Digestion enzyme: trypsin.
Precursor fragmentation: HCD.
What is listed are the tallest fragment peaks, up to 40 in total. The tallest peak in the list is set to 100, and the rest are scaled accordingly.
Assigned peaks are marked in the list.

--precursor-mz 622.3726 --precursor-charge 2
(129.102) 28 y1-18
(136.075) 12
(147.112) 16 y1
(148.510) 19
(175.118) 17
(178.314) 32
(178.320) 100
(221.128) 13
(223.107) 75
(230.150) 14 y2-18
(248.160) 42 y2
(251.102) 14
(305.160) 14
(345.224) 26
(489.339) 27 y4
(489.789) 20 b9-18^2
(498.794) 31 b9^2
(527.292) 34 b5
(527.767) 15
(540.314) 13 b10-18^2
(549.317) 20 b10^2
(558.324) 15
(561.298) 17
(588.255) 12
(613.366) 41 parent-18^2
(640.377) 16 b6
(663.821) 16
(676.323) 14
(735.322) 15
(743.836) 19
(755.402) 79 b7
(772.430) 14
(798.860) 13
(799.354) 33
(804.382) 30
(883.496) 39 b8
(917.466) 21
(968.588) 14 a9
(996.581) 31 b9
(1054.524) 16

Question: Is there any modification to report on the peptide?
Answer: No, nothing to report.

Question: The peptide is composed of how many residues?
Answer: 11 residues.

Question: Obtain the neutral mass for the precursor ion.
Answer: The calculation (m/z − 1.00728) × 2 returns 1242.731 Da.

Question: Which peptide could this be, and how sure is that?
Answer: {"RAIADIDKLTK": 0.99}

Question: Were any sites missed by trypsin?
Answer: Missed after R1 and K8; count 2.

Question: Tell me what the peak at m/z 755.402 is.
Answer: The ion b7 accounts for m/z 755.402: the first 7 residues (RAIADID), charge 1+.

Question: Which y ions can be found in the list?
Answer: y1, y2 and y4.

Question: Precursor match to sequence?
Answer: The theoretical m/z is 622.3721, which gives an error of +0.9 ppm.